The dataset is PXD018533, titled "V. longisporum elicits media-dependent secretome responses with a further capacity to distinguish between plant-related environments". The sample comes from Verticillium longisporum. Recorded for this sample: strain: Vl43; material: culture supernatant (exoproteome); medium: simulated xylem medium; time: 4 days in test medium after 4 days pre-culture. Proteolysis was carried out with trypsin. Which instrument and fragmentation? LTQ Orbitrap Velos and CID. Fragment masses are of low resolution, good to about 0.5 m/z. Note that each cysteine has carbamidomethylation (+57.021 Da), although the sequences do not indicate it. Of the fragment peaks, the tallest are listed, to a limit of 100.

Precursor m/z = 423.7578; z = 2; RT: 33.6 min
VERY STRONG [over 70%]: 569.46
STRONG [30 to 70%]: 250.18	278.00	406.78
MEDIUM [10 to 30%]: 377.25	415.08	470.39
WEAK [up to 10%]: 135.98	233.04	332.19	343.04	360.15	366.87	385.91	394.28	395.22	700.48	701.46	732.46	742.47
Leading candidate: NYVPLLK
Certainty: near certain, 99%
PTMs: none
Elemental formula: C41H67N9O10
Calculated monoisotopic mass: 845.5011 Da
Precursor error: -0.0 ppm
Backbone bonds with an ion: 4 of 6
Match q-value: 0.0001
Observed mass: 845.501 Da
Matched peaks:
135.98	Imm-Y
250.18	a2
278.00	b2
360.15	b3-NH3
377.25	b3
415.08	prec-H2O²⁺
470.39	y4
569.46	y5
700.48	b6
732.46	y6